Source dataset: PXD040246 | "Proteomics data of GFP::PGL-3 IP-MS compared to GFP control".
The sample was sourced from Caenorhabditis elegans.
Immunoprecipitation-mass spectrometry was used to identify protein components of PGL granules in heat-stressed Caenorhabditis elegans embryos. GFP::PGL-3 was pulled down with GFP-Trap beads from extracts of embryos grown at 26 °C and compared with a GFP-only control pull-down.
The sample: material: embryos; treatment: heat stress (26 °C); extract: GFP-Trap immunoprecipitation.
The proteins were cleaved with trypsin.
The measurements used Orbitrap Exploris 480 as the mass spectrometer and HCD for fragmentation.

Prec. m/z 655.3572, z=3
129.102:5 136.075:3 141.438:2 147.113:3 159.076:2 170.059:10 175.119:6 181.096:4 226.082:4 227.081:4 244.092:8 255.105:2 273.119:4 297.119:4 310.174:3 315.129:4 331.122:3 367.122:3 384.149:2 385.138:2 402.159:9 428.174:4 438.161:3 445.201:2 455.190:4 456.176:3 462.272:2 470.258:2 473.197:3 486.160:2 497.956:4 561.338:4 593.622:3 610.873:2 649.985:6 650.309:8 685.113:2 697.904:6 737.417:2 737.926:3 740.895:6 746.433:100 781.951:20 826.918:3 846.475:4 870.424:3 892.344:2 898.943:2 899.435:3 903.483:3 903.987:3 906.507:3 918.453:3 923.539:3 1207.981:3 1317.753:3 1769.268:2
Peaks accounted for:
b2: 159.076
y1: 175.119
int. NE-18: 226.082
int. NE: 244.092
b3-18: 255.105
b3: 273.119
int. NEA-18: 297.119
int. NEA: 315.129
int. SNE: 331.122
b4-18: 384.149
b4-17: 385.138
b4: 402.159
a5: 445.201
b5-18: 455.190
b5-17: 456.176
y8^2: 462.272
int. PSSVV: 470.258
b5: 473.197
y10^2: 561.338
y11^2: 610.873
y13^2: 697.904
y14-18^2: 737.417
y14-17^2: 737.926
y14^2: 746.433
y15^2: 781.951
y16^2: 846.475
y17^2: 903.483
y17^2 M+1: 903.987
y8-17: 906.507
y8: 923.539
Ranking:
1) ASNEAPSSVVVPGVRPIER | almost certain, 99%
Intensity explained: 69%
Cleavages seen: 9 of 18
Source protein: Elongation factor G, mitochondrial (gfm-1, Q9XV52)
Position in protein: 25-43
Taxon: Caenorhabditis elegans
Neutral mass: 1963.050 Da
Termini: one end was not made by the enzyme